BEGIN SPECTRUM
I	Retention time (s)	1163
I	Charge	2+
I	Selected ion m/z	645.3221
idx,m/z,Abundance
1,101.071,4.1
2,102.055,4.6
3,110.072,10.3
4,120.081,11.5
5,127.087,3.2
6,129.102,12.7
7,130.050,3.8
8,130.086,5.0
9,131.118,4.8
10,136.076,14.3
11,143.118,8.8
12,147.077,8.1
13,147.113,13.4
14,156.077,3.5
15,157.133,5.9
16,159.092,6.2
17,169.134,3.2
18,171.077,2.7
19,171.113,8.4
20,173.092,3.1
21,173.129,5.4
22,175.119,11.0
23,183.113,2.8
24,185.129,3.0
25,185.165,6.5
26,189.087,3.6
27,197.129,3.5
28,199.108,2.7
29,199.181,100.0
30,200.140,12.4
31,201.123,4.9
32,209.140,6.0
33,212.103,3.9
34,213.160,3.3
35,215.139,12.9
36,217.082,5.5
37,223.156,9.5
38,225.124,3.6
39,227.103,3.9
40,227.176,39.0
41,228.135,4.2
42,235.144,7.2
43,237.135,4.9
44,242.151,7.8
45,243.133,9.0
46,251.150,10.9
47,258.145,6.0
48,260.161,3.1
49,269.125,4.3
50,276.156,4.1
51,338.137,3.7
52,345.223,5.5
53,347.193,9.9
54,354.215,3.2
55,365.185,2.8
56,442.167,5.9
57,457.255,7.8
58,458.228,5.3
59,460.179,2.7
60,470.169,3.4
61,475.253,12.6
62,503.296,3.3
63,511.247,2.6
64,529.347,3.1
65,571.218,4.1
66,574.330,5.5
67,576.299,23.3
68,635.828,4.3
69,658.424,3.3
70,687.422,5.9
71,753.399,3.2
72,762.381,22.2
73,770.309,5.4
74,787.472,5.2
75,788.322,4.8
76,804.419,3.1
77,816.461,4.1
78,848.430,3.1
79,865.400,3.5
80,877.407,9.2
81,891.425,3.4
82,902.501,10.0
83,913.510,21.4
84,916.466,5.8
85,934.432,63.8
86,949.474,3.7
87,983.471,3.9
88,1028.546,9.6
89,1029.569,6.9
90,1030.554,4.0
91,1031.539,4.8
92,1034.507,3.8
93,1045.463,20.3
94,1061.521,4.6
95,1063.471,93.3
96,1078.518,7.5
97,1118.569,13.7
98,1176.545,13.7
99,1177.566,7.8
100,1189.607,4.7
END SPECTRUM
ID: LLEGDWTQAEK - 99%
Elemental formula: C57H88N14O20
Theoretical neutral mass: 1288.6299 Da
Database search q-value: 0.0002
Protein match: HemY protein (VC_0117, Q9KVM4)
Location: 95-105
Taxon: Vibrio cholerae
Fragment assignments:
mz,ion
101.071,imm. Q
102.055,imm. E
129.102,y1-H2O
130.086,y1-NH3
147.113,y1
159.092,imm. W
199.181,a2
215.139,int(LE-CO)
225.124,int(LE-H2O)
227.176,b2
243.133,int(LE)
258.145,y2-H2O
276.156,y2
347.193,y3
458.228,y4-NH3
475.253,y4
576.299,y5
762.381,y6
877.407,y7
934.432,y8
1045.463,y9-H2O
1063.471,y9
1176.545,y10

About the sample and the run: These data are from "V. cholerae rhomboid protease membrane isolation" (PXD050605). The sample comes from Vibrio cholerae O1 biovar El Tor str. N16961. Sample details: strain: N16961; material: membrane fraction; fraction: gel band 10. The peptides result from digestion with trypsin. The instrument used was Orbitrap Fusion Lumos.